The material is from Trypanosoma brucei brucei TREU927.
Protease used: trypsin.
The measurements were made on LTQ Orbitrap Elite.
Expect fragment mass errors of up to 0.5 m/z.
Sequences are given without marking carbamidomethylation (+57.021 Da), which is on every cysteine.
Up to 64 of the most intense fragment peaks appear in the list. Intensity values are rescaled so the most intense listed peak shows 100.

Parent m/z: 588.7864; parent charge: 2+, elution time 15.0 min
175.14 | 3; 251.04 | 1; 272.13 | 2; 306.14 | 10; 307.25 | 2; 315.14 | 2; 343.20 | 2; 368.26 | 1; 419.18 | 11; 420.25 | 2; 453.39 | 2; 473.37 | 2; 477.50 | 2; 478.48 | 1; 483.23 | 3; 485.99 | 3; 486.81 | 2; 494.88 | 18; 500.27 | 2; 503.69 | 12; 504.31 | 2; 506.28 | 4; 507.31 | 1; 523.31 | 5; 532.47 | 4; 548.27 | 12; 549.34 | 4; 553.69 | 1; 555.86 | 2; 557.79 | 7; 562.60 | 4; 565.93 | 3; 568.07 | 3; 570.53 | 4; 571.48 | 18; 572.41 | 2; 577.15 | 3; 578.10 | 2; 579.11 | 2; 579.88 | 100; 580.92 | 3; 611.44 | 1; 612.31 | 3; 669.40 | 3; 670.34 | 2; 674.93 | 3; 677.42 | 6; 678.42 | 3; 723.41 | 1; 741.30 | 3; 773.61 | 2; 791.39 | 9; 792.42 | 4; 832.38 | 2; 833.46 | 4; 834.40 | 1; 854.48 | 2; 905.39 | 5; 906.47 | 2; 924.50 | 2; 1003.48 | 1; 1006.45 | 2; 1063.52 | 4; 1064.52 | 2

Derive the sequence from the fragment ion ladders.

Given a precursor m/z of 588.7864 and a charge of 2+, the neutral mass equals 1175.558 Da.

Beginning at water plus a proton (19.018), read the y ions from the C-terminus:
y1 175.14: +156.12 = R
y2 306.14: +131.00 = M
y3 419.18: +113.04 = L/I
y4 548.27: +129.09 = E
y5 677.42: +129.15 = E
y6 791.39: +113.97 = N
y7 905.39: +114.00 = N
y8 1006.45: +101.06 = T
y9 1063.52: +57.07 = G
Delta (MH+ - last y): 113.05 = L/I

b ions read from the N-terminal end; the starting point is a proton (1.007):
b? 272.13: +271.12 = maybe D + R; order not shown
b? 500.27: +228.14 = maybe D + L/I, or E + V, or M + P, or N + N; order not shown

The matched sequence, LGTNNEEIMR, has a theoretical mass of 1175.560 Da. Telling L from I takes more than these masses.

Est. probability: 99%
Fragment ions:
175.14: y1
272.13: b3
306.14: y2
419.18: y3
420.25: y3 isotope
483.23: b5-NH3
494.88: y8-H2O++
500.27: b5
503.69: y8++
548.27: y4
549.34: y4 isotope
579.88: precursor-H2O++
612.31: b6-NH3
677.42: y5
678.42: y5 isotope
741.30: b7-NH3
791.39: y6
792.42: y6 isotope
905.39: y7
906.47: y7 isotope
1006.45: y8
1063.52: y9
1064.52: y9 isotope